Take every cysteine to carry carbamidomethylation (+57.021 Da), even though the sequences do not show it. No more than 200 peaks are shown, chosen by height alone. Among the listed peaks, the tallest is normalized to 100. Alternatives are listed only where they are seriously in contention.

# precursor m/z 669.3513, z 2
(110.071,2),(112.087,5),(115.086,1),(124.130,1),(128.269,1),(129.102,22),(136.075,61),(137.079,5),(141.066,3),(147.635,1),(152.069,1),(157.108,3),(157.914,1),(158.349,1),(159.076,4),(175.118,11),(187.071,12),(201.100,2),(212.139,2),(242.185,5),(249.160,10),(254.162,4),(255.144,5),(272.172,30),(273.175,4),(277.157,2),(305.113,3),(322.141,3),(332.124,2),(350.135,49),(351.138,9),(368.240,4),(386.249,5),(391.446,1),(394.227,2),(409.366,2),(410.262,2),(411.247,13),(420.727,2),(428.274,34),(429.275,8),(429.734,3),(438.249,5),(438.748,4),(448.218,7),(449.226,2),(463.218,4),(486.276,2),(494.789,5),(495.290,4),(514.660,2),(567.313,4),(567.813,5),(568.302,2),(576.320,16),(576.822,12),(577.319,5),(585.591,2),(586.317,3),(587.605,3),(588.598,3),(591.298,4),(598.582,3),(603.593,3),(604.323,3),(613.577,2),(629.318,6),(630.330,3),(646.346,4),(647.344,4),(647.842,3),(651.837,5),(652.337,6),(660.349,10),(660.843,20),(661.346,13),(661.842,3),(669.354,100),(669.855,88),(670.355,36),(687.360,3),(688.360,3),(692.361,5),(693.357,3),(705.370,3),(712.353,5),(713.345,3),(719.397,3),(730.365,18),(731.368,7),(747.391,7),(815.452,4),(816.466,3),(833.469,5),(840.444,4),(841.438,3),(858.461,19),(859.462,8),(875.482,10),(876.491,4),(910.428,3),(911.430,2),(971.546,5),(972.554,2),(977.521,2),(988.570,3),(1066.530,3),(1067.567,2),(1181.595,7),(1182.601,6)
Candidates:
  GEYIKTW(diox)RPR: fairly high, 90%
Chemical formula: C60H92N18O17; Monoisotopic mass: 1336.6888 Da; Cleavages seen: 8 of 9; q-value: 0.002
Peak assignments: precursor++ at 669.35, precursor++ isotope at 669.86, immonium Y at 136.08, b3 at 350.14, precursor++ 2nd isotope at 670.36, y3 at 428.27, y2 at 272.17, precursor-NH3++ at 660.84, y6-NH3 at 858.46, y5-NH3 at 730.37, y8++ at 576.32, y3-NH3 at 411.25, precursor-NH3++ isotope at 661.35, b2 at 187.07, y8++ isotope at 576.82, y1 at 175.12, internal YI-CO at 249.16, precursor-H2O++ at 660.35, y6 at 875.48, b3 isotope at 351.14, y3 isotope at 429.28, y6-NH3 isotope at 859.46, y5 at 747.39, y5-NH3 isotope at 731.37, internal KTW(diox) at 448.22, y4-NH3 at 629.32, y7-NH3 at 971.55, y6++ at 438.25, y7++ at 494.79, y8++ 2nd isotope at 577.32, internal IK at 242.19, immonium Y isotope at 137.08, y2-NH3 at 255.14, b6 at 692.36, y8-H2O++ isotope at 567.81, immonium R-NH3 at 112.09, y2-H2O at 254.16, a2 at 159.08, b4 at 463.22, y6++ isotope at 438.75, y4 at 646.35, y7++ isotope at 495.29, y8-H2O++ at 567.31, y6 isotope at 876.49, y2 isotope at 273.18, b7 at 910.43, internal KTW(diox)R at 604.32, b8 at 1066.53, precursor-NH3++ 2nd isotope at 661.84, y6-NH3++ at 429.73, y1-H2O at 157.11, a3 at 322.14, y7 at 988.57, y7-NH3 isotope at 972.55, y7-NH3++ at 486.28, b7 isotope at 911.43, y3-H2O at 410.26, internal YI at 277.16, internal KTW(diox) isotope at 449.23, b3-H2O at 332.12

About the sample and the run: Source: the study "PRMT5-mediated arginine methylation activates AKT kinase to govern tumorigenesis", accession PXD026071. Sampled organism(s): Homo sapiens. Recorded for this sample: strain: HEK293T; material: cells; genotype: HA-AKT1 overexpression; time: 48 h post transfection; extract: HA immunoprecipitation, AKT1 gel band. Cleavage enzyme: trypsin. The spectra come from Orbitrap Fusion Lumos, and fragmentation was by HCD.